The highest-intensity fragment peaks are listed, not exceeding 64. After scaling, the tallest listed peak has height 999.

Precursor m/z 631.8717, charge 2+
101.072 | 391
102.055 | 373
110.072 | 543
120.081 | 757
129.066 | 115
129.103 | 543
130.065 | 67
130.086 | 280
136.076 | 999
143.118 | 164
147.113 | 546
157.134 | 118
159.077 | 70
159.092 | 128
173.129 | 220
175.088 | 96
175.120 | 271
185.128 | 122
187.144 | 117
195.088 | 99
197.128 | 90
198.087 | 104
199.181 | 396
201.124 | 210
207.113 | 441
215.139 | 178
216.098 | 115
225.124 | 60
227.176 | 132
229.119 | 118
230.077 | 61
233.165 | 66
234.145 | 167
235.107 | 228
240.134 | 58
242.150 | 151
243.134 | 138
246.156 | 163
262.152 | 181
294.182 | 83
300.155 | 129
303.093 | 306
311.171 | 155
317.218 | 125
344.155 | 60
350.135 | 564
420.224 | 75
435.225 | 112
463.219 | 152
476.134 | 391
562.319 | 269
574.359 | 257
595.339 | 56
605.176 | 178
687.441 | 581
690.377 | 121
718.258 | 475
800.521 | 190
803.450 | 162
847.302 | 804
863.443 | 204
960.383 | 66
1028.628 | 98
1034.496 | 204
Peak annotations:
* 147.113 = y1
* 317.218 = y3
* 574.359 = y6
* 687.441 = y7
* 800.521 = y8
* 1028.628 = y10
* 235.107 = b2
* 350.135 = b3
* 463.219 = b4
* 129.103 = y1-H2O
* 130.086 = y1-NH3
* 201.124 = y2-NH3
* 207.113 = a2
* 435.225 = a4
* 300.155 = int(ADL)
* 136.076 = imm. Y
ID: YADLILGTVVAK (confidence 0.99)
Molecular formula: C59H99N13O17
Calculated mass: 1261.7282 Da
Mass error: +0.5 ppm
Matched intensity: 37%
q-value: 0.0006
Source protein: TOG domain-containing protein (Tb10.389.0150, Q388R9)
Residues: 2411-2422
Protein's organism: Trypanosoma brucei
Residues whose order the peaks leave open: Y1-A2, G7-V9, V10-A11

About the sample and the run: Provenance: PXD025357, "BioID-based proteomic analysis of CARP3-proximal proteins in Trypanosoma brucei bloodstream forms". The sample was obtained from Trypanosoma brucei. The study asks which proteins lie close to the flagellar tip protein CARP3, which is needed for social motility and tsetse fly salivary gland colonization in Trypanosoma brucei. Sample details: material: cells; time: bloodstream form. Peptides were generated by digestion with trypsin. Tandem mass spectra were obtained on Q Exactive. The software merged each recognised isotope cluster into one peak at charge 1.